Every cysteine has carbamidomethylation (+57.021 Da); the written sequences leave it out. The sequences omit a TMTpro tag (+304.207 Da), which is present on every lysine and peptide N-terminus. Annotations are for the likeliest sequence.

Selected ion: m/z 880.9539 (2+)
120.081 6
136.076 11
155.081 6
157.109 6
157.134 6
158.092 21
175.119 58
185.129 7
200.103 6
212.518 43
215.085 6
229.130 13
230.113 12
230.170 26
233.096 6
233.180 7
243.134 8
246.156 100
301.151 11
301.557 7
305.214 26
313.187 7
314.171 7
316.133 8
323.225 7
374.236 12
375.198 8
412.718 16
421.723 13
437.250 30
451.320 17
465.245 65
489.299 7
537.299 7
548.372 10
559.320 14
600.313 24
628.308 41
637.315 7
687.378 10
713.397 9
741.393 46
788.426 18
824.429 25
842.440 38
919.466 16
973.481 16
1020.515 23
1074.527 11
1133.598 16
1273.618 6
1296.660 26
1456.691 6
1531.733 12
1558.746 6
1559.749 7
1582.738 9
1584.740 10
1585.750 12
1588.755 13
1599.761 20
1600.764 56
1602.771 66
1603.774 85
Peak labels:
- y1, 175.119
- y2, 246.156
- y3, 375.198
- y5, 559.320
- y6, 687.378
- y7, 788.426
- y8, 919.466
- y9, 1020.515
- y10, 1133.598
- y11, 1296.660
- b1, 465.245
- b2, 628.308
- b3, 741.393
- b4, 842.440
- b5, 973.481
- b6, 1074.527
- b8, 1273.618
- y1-H2O, 157.109
- y1-NH3, 158.092
- y2-NH3, 229.130
- b4-H2O, 824.429
- a1, 437.250
- a2, 600.313
- a3, 713.397
- int(AL-CO), 157.134
- int(AL), 185.129
- int(QA), 200.103
- int(TM-H2O), 215.085
- int(TQ), 230.113
- int(TM), 233.096
- int(LE), 243.134
- int(TQA), 301.151
- int(QAL), 313.187
- int(ALE), 314.171
- immonium Y, 136.076
- intact tag, 305.214
Candidate: CYLTMTQALEAR (very strong)
Theoretical neutral mass: 1759.8922 Da; Share of listed intensity explained: 60%; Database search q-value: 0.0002

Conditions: The sample originates from Rattus norvegicus. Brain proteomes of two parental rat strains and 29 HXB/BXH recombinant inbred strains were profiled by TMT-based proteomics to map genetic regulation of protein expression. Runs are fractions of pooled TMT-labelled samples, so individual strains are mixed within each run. Recorded for this sample: material: whole brain. enzyme=trypsin. Fragmentation by HCD; spectra measured on Orbitrap Fusion.